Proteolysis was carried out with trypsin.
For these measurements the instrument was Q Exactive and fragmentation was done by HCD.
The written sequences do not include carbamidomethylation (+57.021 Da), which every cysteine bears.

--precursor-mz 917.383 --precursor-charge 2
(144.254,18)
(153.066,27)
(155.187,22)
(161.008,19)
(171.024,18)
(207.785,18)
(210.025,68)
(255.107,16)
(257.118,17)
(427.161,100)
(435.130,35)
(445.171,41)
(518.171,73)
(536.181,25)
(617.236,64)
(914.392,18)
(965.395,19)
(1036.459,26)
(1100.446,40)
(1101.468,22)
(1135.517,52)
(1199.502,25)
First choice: [-17.0265]-QYCTVVADTGDFEAM[+15.9949]K, 0.90
PTMs: cyclisation to pyroglutamate on the N-terminus and oxidation on M15 | Molecular formula: C78H116N18O29S2 | Monoisotopic mass: 1832.7597 Da | Bond coverage: 5 of 15 | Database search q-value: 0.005 | Neutral mass: 1832.751 Da | Order taken from the database: Q1-C3, A7-D8, T9-K16
Fragment assignments:
435.130	b(3)
518.171	b(4)-H2O
536.181	b(4)
617.236	b(5)-H2O
914.392	y(8)
1100.446	y(10)
1135.517	y(11)-CH4SO
1199.502	y(11)